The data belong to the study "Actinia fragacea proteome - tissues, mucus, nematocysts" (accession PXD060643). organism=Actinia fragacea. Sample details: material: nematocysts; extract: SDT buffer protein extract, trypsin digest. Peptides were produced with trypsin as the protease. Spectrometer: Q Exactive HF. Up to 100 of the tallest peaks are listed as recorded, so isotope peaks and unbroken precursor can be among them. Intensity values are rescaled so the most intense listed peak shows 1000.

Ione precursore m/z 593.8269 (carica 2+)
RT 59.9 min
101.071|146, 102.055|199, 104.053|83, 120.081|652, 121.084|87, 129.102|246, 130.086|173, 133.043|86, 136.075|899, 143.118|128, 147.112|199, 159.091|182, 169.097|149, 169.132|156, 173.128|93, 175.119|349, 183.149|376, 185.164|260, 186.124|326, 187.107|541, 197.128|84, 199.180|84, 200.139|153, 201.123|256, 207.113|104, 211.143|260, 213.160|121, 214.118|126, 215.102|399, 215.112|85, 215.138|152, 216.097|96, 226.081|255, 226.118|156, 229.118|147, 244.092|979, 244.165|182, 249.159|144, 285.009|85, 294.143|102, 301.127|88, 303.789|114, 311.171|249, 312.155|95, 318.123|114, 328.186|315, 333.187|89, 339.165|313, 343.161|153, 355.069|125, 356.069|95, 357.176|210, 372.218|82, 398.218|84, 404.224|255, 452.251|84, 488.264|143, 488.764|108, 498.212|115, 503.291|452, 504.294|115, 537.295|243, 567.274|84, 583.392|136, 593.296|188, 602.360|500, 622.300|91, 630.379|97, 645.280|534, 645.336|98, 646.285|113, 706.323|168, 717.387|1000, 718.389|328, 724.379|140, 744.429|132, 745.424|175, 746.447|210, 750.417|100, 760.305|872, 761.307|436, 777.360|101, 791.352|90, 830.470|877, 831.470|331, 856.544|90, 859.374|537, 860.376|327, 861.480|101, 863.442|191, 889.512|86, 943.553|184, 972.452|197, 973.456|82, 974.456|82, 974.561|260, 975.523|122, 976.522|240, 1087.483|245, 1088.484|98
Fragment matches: 175.119 -> y1 +R; 333.187 -> y3 +TG; 404.224 -> y4 +A; 503.291 -> y5 +V; 602.360 -> y6 +V; 717.387 -> y7 +D; 830.470 -> y8 +L; 943.553 -> y9 +I; 244.092 -> b2 +EN; 357.176 -> b3 +I; 215.112 -> y2-NH3; 226.081 -> b2-H2O; 339.165 -> b3-H2O; 452.251 -> b4-H2O; 567.274 -> b5-H2O; 102.055 -> a1; 216.097 -> a2; 504.294 -> y5 13C; 718.389 -> y7 13C; 831.470 -> y8 13C
Proposed peptides:
1. ENILDVVATGR	almost certain
Mods: none; Elemental formula: C50H87N15O18; Calculated mass: 1185.6354 Da; Mass error: +3.3 ppm; Backbone bonds with an ion: 8 of 10; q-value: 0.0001; Protein match: Protein phosphatase 1 regulatory subunit 16A-like (LOC116304982, A0A6P8IXK3); Location: 701-711; Precursor neutral mass: 1185.639 Da; Residues the ladder does not order: E1-N2, T9-G10
Looks chimeric with: VDIVDFYC[+57.0215]R, charge 2, m/z 593.78; its peaks: 215.102 -> b2; 328.186 -> b3; 498.212 -> y3; 645.280 -> y4; 760.305 -> y5; 859.374 -> y6; 972.452 -> y7; 1087.483 -> y8